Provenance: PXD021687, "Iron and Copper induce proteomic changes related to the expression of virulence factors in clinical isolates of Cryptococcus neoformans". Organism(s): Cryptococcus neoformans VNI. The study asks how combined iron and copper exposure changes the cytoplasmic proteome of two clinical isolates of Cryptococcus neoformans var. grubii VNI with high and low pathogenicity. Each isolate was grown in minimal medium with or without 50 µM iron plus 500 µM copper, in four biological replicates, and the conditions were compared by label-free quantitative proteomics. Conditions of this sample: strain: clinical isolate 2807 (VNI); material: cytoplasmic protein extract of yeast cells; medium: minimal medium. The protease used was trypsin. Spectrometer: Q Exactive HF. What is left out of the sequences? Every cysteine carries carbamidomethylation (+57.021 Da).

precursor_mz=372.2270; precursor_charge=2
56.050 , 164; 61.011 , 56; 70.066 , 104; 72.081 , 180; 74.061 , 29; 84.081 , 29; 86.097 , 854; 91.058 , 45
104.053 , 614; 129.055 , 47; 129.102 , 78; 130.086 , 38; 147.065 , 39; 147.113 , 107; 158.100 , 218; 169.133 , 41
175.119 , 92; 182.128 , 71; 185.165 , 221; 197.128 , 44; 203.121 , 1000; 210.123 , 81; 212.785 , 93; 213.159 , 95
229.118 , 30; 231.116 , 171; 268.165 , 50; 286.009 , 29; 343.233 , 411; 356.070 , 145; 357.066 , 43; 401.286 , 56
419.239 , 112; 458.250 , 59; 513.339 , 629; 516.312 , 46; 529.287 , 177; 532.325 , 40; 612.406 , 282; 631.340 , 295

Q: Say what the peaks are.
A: immonium P at 70.066 | immonium V at 72.081 | immonium K-NH3 at 84.081 | immonium L/I at 86.097 | immonium M at 104.053 | y1-H2O at 129.102 | y1-NH3 at 130.086 | y1 at 147.113 | PV-CO internal at 169.133 | PV internal at 197.128 | a2 at 203.121 | b2 at 231.116 | GLP internal at 268.165 | y3 at 343.233 | y5 at 513.339 | y6 at 612.406

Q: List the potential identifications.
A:
#1 MVGLPVK (confidence 98%)

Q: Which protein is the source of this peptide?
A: Trehalose synthase (CNAG_03113, J9VPC4), residues 260 to 266.

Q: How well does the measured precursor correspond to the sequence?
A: The calculated m/z equals 372.2278; accordingly, the error equals -2.3 ppm.

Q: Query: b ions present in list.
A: b2.